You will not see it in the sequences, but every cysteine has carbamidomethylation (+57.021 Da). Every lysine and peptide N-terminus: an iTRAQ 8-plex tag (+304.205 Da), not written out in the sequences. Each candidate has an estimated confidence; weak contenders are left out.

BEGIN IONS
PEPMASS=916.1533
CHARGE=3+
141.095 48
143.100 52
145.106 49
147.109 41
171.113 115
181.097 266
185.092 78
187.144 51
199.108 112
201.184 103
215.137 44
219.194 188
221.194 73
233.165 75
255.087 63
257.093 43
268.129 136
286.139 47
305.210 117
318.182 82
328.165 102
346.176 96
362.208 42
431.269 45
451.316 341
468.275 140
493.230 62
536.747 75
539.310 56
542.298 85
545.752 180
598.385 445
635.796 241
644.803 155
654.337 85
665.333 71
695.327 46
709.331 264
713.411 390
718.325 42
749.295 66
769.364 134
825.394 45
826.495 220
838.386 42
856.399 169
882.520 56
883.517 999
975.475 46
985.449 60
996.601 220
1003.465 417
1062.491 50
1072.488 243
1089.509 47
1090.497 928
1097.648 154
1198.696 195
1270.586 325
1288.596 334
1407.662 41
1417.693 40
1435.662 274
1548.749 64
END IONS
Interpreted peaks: y1 (451.316), y2 (598.385), y3 (713.411), y4 (826.495), y5 (883.517), y6 (996.601), y7 (1097.648), y8 (1198.696), b1 (468.275), b2 (539.310), b3 (654.337), b4 (769.364), b5 (856.399), b6 (1003.465), b7 (1090.497), b9 (1288.596), b10 (1435.662), b11 (1548.749), b5-H2O (838.386), b6-H2O (985.449), b7-H2O (1072.488), b9-H2O (1270.586), a6 (975.475), a10 (1407.662), internal IG (171.113), internal PT-H2O (181.097), internal SP (185.092), internal IT-CO (187.144), internal PT (199.108), internal IT (215.137), internal SPT-H2O (268.129), internal SPT (286.139), internal PTF-H2O (328.165), internal PTF (346.176), internal TFI (362.208), tag ion (305.210)
First choice: YAN(deam)DSFSPTFITTIGIDFK
Reliability: near certain
Formula: C114[13C]14H192N26[15N]2O38 | Explained intensity: 76% | Bond coverage: 17 of 18 | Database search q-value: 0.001 | Species: Phaeodactylum tricornutum | Observed mass: 2745.438 Da | Residues the ladder does not order: P8-T9

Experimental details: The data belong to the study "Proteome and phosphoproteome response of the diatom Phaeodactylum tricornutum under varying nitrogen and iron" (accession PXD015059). The sample was sourced from Phaeodactylum tricornutum. The sample: material: cells. The sample was digested using trypsin. The spectra were recorded on LTQ Orbitrap Velos.